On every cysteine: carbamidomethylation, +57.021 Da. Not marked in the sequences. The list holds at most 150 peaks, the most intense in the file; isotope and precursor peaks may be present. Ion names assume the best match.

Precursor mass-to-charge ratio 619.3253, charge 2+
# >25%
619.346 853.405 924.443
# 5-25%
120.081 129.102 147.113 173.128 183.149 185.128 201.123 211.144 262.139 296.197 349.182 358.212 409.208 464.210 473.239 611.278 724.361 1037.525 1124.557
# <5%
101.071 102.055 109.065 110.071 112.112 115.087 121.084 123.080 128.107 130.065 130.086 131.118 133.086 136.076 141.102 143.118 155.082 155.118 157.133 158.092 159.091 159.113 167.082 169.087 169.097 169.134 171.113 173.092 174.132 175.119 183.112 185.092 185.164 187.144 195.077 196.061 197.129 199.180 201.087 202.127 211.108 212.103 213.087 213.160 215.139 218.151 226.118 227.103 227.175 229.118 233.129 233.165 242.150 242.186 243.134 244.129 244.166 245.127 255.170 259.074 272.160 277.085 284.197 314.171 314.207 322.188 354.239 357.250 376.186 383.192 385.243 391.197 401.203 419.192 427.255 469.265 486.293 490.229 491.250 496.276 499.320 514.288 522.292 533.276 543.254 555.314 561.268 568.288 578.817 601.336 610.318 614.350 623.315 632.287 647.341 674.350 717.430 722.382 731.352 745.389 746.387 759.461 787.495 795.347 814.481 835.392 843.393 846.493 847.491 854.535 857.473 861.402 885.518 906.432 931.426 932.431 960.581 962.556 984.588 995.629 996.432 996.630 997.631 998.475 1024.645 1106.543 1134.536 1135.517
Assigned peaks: y1 +R (175.119), y3 +SS (349.182), y4 +D (464.210), y5 +F (611.278), y6 +L (724.361), y7 +E (853.405), y8 +A (924.443), y9 +L (1037.525), y10 +S (1124.557), b2 +IS (201.123), b3 +L (314.207), b4 +A (385.243), b5 +E (514.288), y1-NH3 (158.092), y2-NH3 (245.127), y7-H2O (835.392), y8-H2O (906.432), y10-H2O (1106.543), b2-H2O (183.112), b3-H2O (296.197), b5-H2O (496.276), a2 (173.128), a4 (357.250), a5 (486.293), precursor-H2O^2+ (610.318), internal LA-CO (157.133), internal AE-CO (173.092), internal LA (185.128), internal AE (201.087), internal EL-CO (215.139), internal EL (243.134), internal SLA (272.160), internal LAE (314.171), internal LFD (376.186), internal SLAE (401.203), internal LAEL (427.255), E immonium (102.055), F immonium (120.081), F immonium 13C (121.084), a2 13C (174.132), b2 13C (202.127)
Ranking:
1) ISLAELFDSSR | confident
Modifications: none | Formula: C54H88N14O19 | Monoisotopic mass: 1236.6350 Da | Precursor mass error: +0.8 ppm | Matched intensity: 45% | Backbone bonds with an ion: 9 of 10 | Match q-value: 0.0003 | Residues whose order the peaks leave open: none

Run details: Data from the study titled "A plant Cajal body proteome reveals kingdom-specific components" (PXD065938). The sample analysed here came from Nicotiana benthamiana. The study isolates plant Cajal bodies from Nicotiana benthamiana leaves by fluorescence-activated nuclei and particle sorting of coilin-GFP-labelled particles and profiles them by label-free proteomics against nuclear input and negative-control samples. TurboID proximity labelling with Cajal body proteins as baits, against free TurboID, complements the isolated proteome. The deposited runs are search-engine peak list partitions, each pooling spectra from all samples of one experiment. Conditions of this sample: material: leaf nuclear fractions and isolated Cajal bodies; extract: fluorescence-activated sorted nuclei and particles, crosslink reversed; method: label-free, Orbitrap Exploris 480, top20 HCD; pooled peak list. Digestion of the proteins employed trypsin. Fragment m/z values are singly charged equivalents where a charge could be assigned, and as recorded otherwise.